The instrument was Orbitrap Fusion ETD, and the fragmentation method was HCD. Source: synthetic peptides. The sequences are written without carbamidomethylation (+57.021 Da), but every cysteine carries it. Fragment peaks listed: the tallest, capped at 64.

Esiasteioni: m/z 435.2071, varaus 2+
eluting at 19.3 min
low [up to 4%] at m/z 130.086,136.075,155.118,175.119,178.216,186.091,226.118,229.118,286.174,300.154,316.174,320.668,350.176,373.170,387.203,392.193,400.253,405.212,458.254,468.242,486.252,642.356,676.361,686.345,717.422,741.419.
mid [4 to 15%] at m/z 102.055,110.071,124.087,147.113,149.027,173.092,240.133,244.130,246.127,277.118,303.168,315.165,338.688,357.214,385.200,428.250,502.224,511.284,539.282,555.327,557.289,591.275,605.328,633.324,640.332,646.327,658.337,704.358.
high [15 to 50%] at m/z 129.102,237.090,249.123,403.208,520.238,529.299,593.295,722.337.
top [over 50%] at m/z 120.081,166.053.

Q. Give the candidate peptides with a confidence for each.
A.
1) FEKDIAM(ox): high

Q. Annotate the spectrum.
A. 120.081 (imm F), 166.053 (y1), 249.123 (a2), 593.295 (y5), 403.208 (precursor-CH4SO(2+)), 722.337 (y6), 529.299 (y5-CH4SO), 237.090 (y2), 520.238 (b4), 704.358 (b6), 173.092 (y2-CH4SO), 277.118 (b2), 428.250 (int(KDIA)), 633.324 (b5), 658.337 (y6-CH4SO), 357.214 (int(KDI)), 502.224 (b4-H2O), 244.130 (int(KD)), 102.055 (imm E), 605.328 (a5), 486.252 (int(EKDI)), 300.154 (int(DIA)), 350.176 (y3), 229.118 (int(DI)), 286.174 (y3-CH4SO), 405.212 (b3), 387.203 (b3-H2O), 373.170 (int(EKD)), 686.345 (b6-H2O), 676.361 (a6)

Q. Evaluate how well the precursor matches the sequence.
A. Calc. m/z 435.2073, error -0.5 ppm.

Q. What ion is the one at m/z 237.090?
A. m/z 237.090 is assigned as y2, that is, the last 2 residues (AM), charge 1+.

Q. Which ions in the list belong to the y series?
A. y1, y2, y3, y5 and y6.